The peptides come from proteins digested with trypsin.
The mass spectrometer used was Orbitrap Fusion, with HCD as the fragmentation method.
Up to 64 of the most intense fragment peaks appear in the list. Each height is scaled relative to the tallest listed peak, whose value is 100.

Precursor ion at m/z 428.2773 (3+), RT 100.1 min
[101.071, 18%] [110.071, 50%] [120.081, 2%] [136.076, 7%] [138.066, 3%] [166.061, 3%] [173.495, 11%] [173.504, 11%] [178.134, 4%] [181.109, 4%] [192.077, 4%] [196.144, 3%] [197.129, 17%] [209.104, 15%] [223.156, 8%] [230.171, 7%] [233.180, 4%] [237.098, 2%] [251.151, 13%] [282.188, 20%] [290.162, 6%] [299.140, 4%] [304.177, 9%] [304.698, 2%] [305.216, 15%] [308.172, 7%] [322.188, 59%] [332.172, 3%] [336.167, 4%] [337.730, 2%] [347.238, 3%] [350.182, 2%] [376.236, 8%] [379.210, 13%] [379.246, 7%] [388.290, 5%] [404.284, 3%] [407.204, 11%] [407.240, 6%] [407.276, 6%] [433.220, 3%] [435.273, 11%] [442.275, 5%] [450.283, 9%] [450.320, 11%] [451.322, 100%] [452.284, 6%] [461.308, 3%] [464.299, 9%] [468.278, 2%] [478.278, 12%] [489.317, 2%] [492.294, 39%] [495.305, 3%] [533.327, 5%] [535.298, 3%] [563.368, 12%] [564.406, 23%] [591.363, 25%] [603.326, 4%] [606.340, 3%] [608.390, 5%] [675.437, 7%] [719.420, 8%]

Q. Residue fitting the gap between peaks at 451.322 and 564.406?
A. The residue matching the gap of 113.084 is leucine or isoleucine (L/I), residue mass 113.084.

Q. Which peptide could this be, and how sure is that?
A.
  LAHLGVQIK(+304.21) 99%

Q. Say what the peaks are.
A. 101.071 = Imm-Q, 110.071 = Imm-H, 181.109 = internal AH-CO, 209.104 = internal AH, 223.156 = internal HL-CO, 251.151 = internal HL, 304.177 = b3-H2O, 305.216 = whole tag, 308.172 = internal HLG, 322.188 = b3, 379.210 = internal AHLG, 407.240 = internal HLGV, 407.276 = a4, 435.273 = b4, 451.322 = y1, 464.299 = a5, 492.294 = b5, 563.368 = a6, 564.406 = y2, 591.363 = b6, 675.437 = y3-NH3, 719.420 = b7

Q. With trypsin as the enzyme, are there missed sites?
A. None were missed.

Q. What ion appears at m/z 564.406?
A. m/z 564.406 = y2; the last 2 residues (IK), charge 1+.

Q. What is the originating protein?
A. Dolichyl-diphosphooligosaccharide--protein glycosyltransferase subunit 1 (Rpn1, Q91YQ5), residues 82 to 90.

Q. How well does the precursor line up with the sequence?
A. The theoretical value, m/z 428.2771, yields a relative error of +0.6 ppm.